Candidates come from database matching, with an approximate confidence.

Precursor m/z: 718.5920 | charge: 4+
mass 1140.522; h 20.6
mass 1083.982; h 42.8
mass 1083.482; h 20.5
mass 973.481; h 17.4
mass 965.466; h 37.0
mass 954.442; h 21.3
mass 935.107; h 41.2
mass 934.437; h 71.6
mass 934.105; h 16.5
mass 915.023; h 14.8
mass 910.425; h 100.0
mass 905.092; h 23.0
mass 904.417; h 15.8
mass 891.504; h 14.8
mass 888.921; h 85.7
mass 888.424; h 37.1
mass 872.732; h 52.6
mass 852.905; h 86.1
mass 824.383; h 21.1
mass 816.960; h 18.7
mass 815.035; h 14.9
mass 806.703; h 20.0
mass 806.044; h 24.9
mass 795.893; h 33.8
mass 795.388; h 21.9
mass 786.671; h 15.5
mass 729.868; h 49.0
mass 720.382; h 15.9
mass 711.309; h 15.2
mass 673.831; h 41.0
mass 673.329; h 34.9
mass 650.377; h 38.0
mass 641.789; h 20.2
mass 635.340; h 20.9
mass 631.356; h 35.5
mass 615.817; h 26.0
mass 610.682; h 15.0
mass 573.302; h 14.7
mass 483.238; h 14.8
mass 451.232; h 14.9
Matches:
- AAIAEHLSGDMADMLDSHDFIYAHIK, almost certain
Modified residues: none
Formula: C126H191N33O40S2
Theoretical neutral mass: 2870.3368 Da
Intensity explained: 58%
Backbone bonds with an ion: 14 of 25
Order not shown by the fragments: A4-E5, H6-L7, S8-D10, S17-D19, F20-I21, Y22-K26
Ion assignments: 631.356 y5; 891.504 y7; 615.817 y10++; 673.329 y11++; 729.868 y12++; 795.388 y13++; 852.905 y14++; 888.424 y15++; 1083.482 y19++; 806.044 y21+++; 872.732 y23+++; 910.425 y24+++; 934.105 y25+++; 965.466 b10; 483.238 b10++; 641.789 b13++; 451.232 int IAEH; 673.831 y11++ isotope; 795.893 y13++ isotope; 1083.982 y19++ isotope

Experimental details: Sampled organism(s): Flavobacterium sp. F52. The digest was prepared with trypsin. Analysis was carried out on Orbitrap Fusion.